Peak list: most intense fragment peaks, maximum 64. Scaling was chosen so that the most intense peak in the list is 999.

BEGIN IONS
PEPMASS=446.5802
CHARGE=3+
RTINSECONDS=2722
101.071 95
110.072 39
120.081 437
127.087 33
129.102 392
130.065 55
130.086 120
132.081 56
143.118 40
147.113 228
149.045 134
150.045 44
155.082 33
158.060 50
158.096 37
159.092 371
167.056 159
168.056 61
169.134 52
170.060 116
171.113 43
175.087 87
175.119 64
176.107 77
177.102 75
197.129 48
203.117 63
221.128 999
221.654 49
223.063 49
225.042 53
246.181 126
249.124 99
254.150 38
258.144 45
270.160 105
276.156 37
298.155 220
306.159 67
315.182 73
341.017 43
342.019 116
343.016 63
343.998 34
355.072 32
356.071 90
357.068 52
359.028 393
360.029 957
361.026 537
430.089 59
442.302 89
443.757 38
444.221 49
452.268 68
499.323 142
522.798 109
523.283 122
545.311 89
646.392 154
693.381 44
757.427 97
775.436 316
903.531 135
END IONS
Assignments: 147.113 y1 +K | 246.181 y2 +V | 442.302 y4 +PV | 221.654 y4++ | 499.323 y5 +G | 646.392 y6 +F | 775.436 y7 +E | 903.531 y8 +K | 452.268 y8++ | 545.311 y9++ +W | 249.124 b2 +TF | 129.102 y1-H2O | 130.086 y1-NH3 | 757.427 y7-H2O | 443.757 y8-NH3++ | 221.128 a2 | 127.087 internal GP-CO | 155.082 internal GP | 169.134 internal PV-CO | 197.129 internal PV | 254.150 internal GPV | 258.144 internal KE | 315.182 internal WK | 444.221 internal WKE | 120.081 Imm-F | 159.092 Imm-W
Hits:
- TFWKEFGPVVK (almost certain)
Modified residues: none
Chemical formula: C67H96N14O15
Monoisotopic mass: 1336.7180 Da
Intensity explained: 49%
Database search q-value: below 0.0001
Protein match: Chaperone protein HtpG (htpG, Q0RIP0)
Residues: 389-399
Species: Frankia alni
Precursor neutral mass: 1336.719 Da

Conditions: Biological source: Frankia alni ACN14a. Proteomic profiling of the nitrogen-fixing actinobacterium Frankia alni ACN14a to define proteins involved in its molecular dialogue with its actinorhizal plant host. The sample: strain: ACN14a. The digestion used trypsin. Source instrument: Q Exactive.